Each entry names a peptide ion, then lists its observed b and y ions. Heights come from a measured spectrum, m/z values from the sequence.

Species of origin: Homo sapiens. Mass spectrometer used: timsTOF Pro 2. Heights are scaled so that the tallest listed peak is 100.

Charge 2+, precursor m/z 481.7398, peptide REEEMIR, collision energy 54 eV
```text
175.119 | 32 y1+
286.151 | 41 b2+
288.203 | 29 y2+
415.194 | 84 b3+
419.243 | 44 y3+
544.236 | 100 b4+
548.286 | 18 y4+
675.277 | 46 b5+
677.329 | 52 y5+
788.361 | 31 b6+
806.371 | 23 y6+
```

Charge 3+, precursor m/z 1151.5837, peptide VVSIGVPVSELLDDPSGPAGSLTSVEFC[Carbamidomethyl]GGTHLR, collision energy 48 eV
```text
175.119 | 66 y1+
199.144 | 100 b2+
399.260 | 55 b4+
400.695 | 64 y7++
425.262 | 28 y3+
456.282 | 63 b5+
555.350 | 42 b6+
583.331 | 35 y5+
588.285 | 42 y10++
640.353 | 19 y6+
682.325 | 35 y12++
800.383 | 63 y7+
838.503 | 36 b9+
894.939 | 36 y17++
923.449 | 46 y18++
947.452 | 51 y8+
1015.492 | 75 y20++
1076.494 | 26 y9+
1175.563 | 7 y10+
1187.061 | 34 y23++
1243.603 | 7 y24++
1262.595 | 36 y11+
1308.124 | 46 y25++
1351.640 | 33 y26++
1363.642 | 30 y12+
1449.701 | 15 y28++
1476.726 | 13 y13+
1563.758 | 36 y14+
1607.853 | 39 b16+
1620.780 | 26 y15+
1664.874 | 12 b17+
1691.817 | 7 y16+
1788.870 | 31 y17+
1845.891 | 26 y18+
1932.923 | 36 y19+
```

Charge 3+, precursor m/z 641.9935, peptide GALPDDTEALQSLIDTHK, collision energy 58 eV
```text
242.150 | 63 b3+
284.172 | 58 y2+
307.169 | 72 y5++
385.219 | 66 y3+
500.246 | 92 y4+
569.257 | 55 b6+
613.330 | 100 y5+
670.304 | 37 b7+
726.414 | 86 y6+
793.389 | 42 y14++
813.446 | 48 y7+
870.384 | 31 b9+
941.505 | 83 y8+
1054.589 | 37 y9+
1125.626 | 96 y10+
1254.669 | 22 y11+
1355.717 | 48 y12+
1470.743 | 37 y13+
1585.770 | 43 y14+
```

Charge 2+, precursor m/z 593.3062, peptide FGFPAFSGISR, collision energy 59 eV
```text
432.257 | 37 y4+
519.289 | 63 y5+
520.255 | 88 b5+
666.357 | 42 y6+
737.394 | 100 y7+
834.447 | 87 y8+
```

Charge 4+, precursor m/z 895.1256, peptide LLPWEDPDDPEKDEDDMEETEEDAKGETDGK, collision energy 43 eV
```text
147.113 | 100 y1+
204.134 | 14 y2+
319.161 | 37 y3+
606.273 | 57 y6+
718.341 | 44 b12++
734.368 | 15 y7+
805.405 | 35 y8+
920.432 | 24 y9+
1049.475 | 28 y10+
1279.565 | 32 y12+
1537.650 | 32 y14+
1668.691 | 30 y15+
```

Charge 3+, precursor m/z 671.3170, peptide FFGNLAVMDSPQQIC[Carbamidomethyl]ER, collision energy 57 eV
```text
175.119 | 50 y1+
289.142 | 48 y4++
295.144 | 55 b2+
304.162 | 69 y2+
352.166 | 46 b3+
353.171 | 18 y5++
417.200 | 19 y6++
464.192 | 87 y3+
465.727 | 43 y7++
466.208 | 63 b4+
509.243 | 18 y8++
577.276 | 76 y4+
579.293 | 43 b5+
650.330 | 48 b6+
705.335 | 100 y5+
717.329 | 49 y12++
749.398 | 28 b7+
833.393 | 45 y6+
880.439 | 25 b8+
930.446 | 50 y7+
1017.478 | 16 y8+
1082.498 | 34 b10+
1132.505 | 32 y9+
1263.546 | 37 y10+
1362.614 | 22 y11+
1433.651 | 9 y12+
```

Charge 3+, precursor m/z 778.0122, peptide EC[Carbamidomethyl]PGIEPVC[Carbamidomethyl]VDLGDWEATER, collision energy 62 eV
```text
290.081 | 81 b2+
304.162 | 37 y2+
405.209 | 29 y3+
444.155 | 61 b4+
476.246 | 53 y4+
557.239 | 51 b5+
605.289 | 30 y5+
686.281 | 46 b6+
775.351 | 45 y13++
783.334 | 49 b7+
791.368 | 51 y6+
882.403 | 40 b8+
906.395 | 8 y7+
963.417 | 47 y8+
1042.433 | 40 b9+
1076.501 | 35 y9+
1191.528 | 100 y10+
1256.529 | 20 b11+
1290.596 | 32 y11+
1450.627 | 33 y12+
1646.748 | 27 y14+
1945.896 | 8 y17+
```

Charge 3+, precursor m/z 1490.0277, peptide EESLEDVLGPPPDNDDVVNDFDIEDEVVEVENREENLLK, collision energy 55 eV
```text
147.113 | 85 y1+
260.197 | 62 y2+
346.124 | 26 b3+
459.209 | 48 b4+
588.251 | 45 b5+
616.366 | 57 y5+
703.278 | 88 b6+
736.391 | 72 y12++
802.346 | 63 b7+
850.447 | 99 y14++
972.452 | 96 b9+
972.481 | 79 y16++
1015.553 | 33 y8+
1029.023 | 82 y17++
1086.537 | 84 y18++
1166.558 | 28 b11+
1372.707 | 63 y11+
1373.675 | 30 y23++
1431.188 | 70 y24++
1492.680 | 12 b14+
1545.723 | 46 y26++
1570.844 | 13 y13+
1651.763 | 62 y28++
1699.886 | 56 y14+
1700.289 | 51 y29++
1748.816 | 100 y30++
1777.326 | 12 y31++
1814.913 | 26 y15+
1821.802 | 56 b17+
1833.868 | 73 y32++
1940.916 | 32 y34++
1943.956 | 11 y16+
```

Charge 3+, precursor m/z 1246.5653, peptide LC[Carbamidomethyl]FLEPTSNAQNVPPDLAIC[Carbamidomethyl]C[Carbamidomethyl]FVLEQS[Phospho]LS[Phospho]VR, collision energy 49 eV
```text
425.167 | 36 y6++
546.230 | 69 y8++
1062.492 | 17 b9+
1190.522 | 100 y9+
1337.590 | 17 y10+
1338.602 | 51 y22++
1375.631 | 31 b12+
1602.711 | 14 y27++
1668.805 | 32 b15+
1783.832 | 23 b16+
1954.857 | 37 y15+
```

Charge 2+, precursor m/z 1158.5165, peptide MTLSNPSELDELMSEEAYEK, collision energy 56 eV
```text
147.113 | 100 y1+
233.095 | 33 b2+
276.155 | 4 y2+
346.180 | 18 b3+
433.212 | 14 b4+
439.219 | 70 y3+
510.256 | 38 y4+
547.254 | 12 b5+
639.298 | 28 y5+
644.307 | 17 b6+
731.339 | 4 b7+
768.341 | 16 y6+
855.373 | 54 y7+
986.414 | 30 y8+
1099.498 | 22 y9+
1228.540 | 29 y10+
1343.567 | 7 y11+
1456.651 | 9 y12+
1585.694 | 7 y13+
1672.726 | 7 y14+
1769.779 | 14 y15+
1883.822 | 7 y16+
```